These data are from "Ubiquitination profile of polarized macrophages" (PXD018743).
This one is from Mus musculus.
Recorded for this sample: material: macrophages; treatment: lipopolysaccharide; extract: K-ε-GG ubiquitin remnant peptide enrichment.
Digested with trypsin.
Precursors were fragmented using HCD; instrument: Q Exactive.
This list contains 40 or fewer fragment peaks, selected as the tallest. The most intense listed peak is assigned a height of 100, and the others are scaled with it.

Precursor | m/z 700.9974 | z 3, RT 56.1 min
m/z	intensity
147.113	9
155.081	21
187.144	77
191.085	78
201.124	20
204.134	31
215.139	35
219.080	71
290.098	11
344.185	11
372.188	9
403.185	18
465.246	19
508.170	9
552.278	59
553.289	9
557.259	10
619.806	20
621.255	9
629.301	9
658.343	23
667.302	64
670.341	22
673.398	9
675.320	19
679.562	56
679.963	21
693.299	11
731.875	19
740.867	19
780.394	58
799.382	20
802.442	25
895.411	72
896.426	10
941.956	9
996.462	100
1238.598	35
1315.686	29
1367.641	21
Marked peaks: [(147.113, "y1+"), (155.081, "b2-CH4SO+"), (191.085, "a2+"), (204.134, "y2+"), (219.080, "b2+"), (290.098, "internal SSD"), (372.188, "internal EK(+114.04)"), (403.185, "internal SSDL"), (465.246, "y5+"), (508.170, "b5+"), (552.278, "y6+"), (557.259, "b6-CH4SO+"), (619.806, "y11++"), (621.255, "b6+"), (667.302, "y7+"), (670.341, "b7-CH4SO+"), (675.320, "y12-H2O++"), (740.867, "y13++"), (780.394, "y8+"), (799.382, "b8-CH4SO+"), (895.411, "y9+"), (941.956, "y17++"), (996.462, "y10+"), (1238.598, "y11+"), (1367.641, "y12+")]
Candidate: M(+15.99)ASSDLLEK(+114.04)TDLDSGGFGK (99%)
Chemical formula: C87H141N23O35S
Precursor error: +1.1 ppm
Explained intensity: 69%
Cleavages seen: 13 of 18
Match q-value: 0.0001
Protein match: Receptor-interacting serine/threonine-protein kinase 1 (Ripk1, Q60855)
Protein positions: 12-30
Measured neutral mass: 2099.970 Da
Order not shown by the fragments: M1-A2, S3-D5, G15-F17